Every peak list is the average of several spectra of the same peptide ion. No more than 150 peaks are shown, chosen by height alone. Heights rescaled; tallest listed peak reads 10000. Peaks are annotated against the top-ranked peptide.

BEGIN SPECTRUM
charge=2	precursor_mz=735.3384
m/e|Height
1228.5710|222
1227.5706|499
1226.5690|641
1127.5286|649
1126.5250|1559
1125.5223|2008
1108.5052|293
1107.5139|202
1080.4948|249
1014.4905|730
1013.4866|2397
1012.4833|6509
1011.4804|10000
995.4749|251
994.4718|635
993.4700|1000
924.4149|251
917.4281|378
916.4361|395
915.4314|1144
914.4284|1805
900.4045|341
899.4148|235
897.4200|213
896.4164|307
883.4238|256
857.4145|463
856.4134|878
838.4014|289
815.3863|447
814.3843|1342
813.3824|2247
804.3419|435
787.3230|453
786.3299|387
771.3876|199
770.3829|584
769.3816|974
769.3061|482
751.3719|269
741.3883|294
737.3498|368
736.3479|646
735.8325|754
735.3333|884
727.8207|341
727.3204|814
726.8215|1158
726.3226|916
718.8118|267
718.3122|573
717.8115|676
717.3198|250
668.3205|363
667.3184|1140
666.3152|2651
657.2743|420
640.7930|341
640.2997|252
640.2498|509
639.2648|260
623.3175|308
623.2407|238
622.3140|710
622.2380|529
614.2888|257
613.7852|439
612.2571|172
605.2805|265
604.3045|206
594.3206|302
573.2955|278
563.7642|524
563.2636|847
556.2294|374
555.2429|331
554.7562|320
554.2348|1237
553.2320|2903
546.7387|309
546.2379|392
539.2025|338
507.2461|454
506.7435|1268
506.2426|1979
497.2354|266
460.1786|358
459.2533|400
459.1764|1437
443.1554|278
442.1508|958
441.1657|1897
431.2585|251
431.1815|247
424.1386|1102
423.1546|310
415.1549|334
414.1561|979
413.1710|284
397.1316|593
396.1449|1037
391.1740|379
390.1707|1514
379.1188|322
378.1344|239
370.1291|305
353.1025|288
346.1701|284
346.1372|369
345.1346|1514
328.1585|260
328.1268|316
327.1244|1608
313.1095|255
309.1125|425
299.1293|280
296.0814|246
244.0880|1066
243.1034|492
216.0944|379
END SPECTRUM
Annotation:
a_3: 216.09
y_2: 243.10
b_3: 244.09
b_4-H2O: 327.12
b_4-H2O isotope: 328.13
int. PTF-H2O: 328.16
b_4: 345.13
b_4 isotope: 346.14
int. PTF: 346.17
y_3: 390.17
y_3 isotope: 391.17
a_5: 431.18
b_5-H2O: 441.17
b_5-NH3: 442.15
b_5-NH3 isotope: 443.16
b_5: 459.18
int. PTFL: 459.25
b_5 isotope: 460.18
y_8-H2O++: 497.24
y_8++: 506.24
y_8++ isotope: 506.74
y_8++ 2nd isotope: 507.25
b_6-NH3: 539.20
y_4: 553.23
y_4 isotope: 554.23
y_9-NH3++: 554.76
y_4 2nd isotope: 555.24
b_6: 556.23
y_9++: 563.26
y_9++ isotope: 563.76
y_10-NH3++: 605.28
y_10++: 613.79
y_10++ isotope: 614.29
int. PTFLY: 622.31
int. PTFLY isotope: 623.32
b_7-H2O: 639.26
b_7-NH3: 640.25
y_11-H2O++: 640.30
y_11-NH3++: 640.79
b_7: 657.27
y_5: 666.32
y_5 isotope: 667.32
y_5 2nd isotope: 668.32
precursor-H2O++: 726.32
precursor-NH3++: 726.82
precursor-NH3++ isotope: 727.32
precursor-NH3++ 2nd isotope: 727.82
precursor++: 735.33
precursor++ isotope: 735.83
int. PTFLYF: 769.38
int. PTFLYF isotope: 770.38
int. PTFLYF 2nd isotope: 771.39
b_8-H2O: 786.33
b_8-NH3: 787.32
b_8: 804.34
y_6: 813.38
y_6 isotope: 814.38
y_6 2nd isotope: 815.39
y_7-H2O: 896.42
y_7-H2O isotope: 897.42
b_9-H2O: 899.41
b_9-NH3: 900.40
y_7: 914.43
y_7 isotope: 915.43
y_7 2nd isotope: 916.44
b_9: 917.43
y_8-H2O: 993.47
y_8-H2O isotope: 994.47
y_8-H2O 2nd isotope: 995.47
y_8: 1011.48
y_8 isotope: 1012.48
y_8 2nd isotope: 1013.49
y_8 3rd isotope: 1014.49
b_10: 1080.49
y_9-H2O: 1107.51
y_9-NH3: 1108.51
y_9: 1125.52
y_9 isotope: 1126.53
y_9 2nd isotope: 1127.53
y_10: 1226.57
y_10 isotope: 1227.57
y_10 2nd isotope: 1228.57
Candidates, best first:
1. DGATNPTFLYFSH 0.99
Monoisotopic mass: 1468.6623 Da; Explained intensity: 83%; Cleavages seen: 9 of 12; Order not fixed by the main ion series: D1-A3, S12-H13

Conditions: organism=Zea mays. How were the ions fragmented? By CID.